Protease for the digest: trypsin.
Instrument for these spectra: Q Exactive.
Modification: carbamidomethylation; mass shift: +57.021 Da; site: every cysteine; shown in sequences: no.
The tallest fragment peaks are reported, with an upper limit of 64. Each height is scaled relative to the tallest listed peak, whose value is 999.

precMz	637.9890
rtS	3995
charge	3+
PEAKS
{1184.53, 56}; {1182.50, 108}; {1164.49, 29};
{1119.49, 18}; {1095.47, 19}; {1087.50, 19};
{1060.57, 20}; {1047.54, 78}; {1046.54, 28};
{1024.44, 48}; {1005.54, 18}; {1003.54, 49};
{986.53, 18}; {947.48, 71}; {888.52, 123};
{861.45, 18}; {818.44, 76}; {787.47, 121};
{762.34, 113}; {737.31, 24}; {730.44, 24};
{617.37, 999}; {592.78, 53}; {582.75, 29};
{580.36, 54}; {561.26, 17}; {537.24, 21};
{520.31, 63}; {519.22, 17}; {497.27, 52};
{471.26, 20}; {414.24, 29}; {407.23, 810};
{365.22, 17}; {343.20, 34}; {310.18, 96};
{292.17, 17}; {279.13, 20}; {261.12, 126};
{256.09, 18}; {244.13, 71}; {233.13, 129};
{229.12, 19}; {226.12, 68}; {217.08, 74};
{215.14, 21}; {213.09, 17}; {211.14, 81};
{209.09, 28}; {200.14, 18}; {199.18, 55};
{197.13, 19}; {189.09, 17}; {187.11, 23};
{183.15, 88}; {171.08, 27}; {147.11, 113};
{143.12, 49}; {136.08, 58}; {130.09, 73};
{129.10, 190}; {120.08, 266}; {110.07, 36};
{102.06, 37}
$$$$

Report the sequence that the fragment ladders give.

In neutral form, the 3+ precursor at m/z 637.9890 has a mass of 1910.945 Da.

y ladder as read from the C-terminus, with water plus a proton (19.018) as the base:
y1 147.11: +128.09 = K
y2 310.18: +163.07 = Y
y3 407.23: +97.05 = P
y4 520.31: +113.08 = L/I
y5 617.37: +97.06 = P
y6 730.44: +113.07 = L/I
y7 787.47: +57.03 = G
y8 888.52: +101.05 = T
y9 1003.54: +115.02 = D
Last y -> MH+ (whole peptide): 908.41 = an unassigned stretch

The b series is read from the N-terminus and starts from a proton (1.007):
b2 244.13: +243.12 = a gap, perhaps D + K, or R + S
b3 343.20: +99.07 = V
b4 414.24: +71.04 = A
b5 561.26: +147.02 = M(+15.99)
b7 762.34: +201.08 = a gap, perhaps N + S
b9 1024.44: +262.10 = a gap, perhaps D + F, or M + M
b11 1182.50: +158.06 = a gap, perhaps A + S, or G + T

b 762.34 plus y 1003.54 differs from the neutral mass plus two protons by 147.08 = F

The steps fix [243.12 Da]VAM[Oxidation][201.08 Da]FDTGLPLPYK, where a mass stands for residues that they leave open. Each L may be isoleucine.

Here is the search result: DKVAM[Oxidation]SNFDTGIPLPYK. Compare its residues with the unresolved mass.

The gap of 243.12 is DK, calculated 243.122.
The gap of 201.08 is SN, calculated 201.075.
Calculated mass 1910.945 Da; observed 1910.945 Da.

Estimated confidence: 99%
Peak labels:
147.11 → y1+
310.18 → y2+
407.23 → y3+
520.31 → y4+
617.37 → y5+
730.44 → y6+
787.47 → y7+
888.52 → y8+
1003.54 → y9+
244.13 → b2+
343.20 → b3+
414.24 → b4+
561.26 → b5+
762.34 → b7+
1024.44 → b9+
1182.50 → b11+
129.10 → y1-H2O+
130.09 → y1-NH3+
292.17 → y2-H2O+
986.53 → y9-NH3+
226.12 → b2-H2O+
497.27 → b5-CH4SO+
1164.49 → b11-H2O+
582.75 → b11-H2O++
183.15 → int. IP-CO
189.09 → int. DT-CO
211.14 → int. IP
217.08 → int. DT
233.13 → int. PY-CO
261.12 → int. PY
471.26 → int. PLPY
120.08 → immonium F
136.08 → immonium Y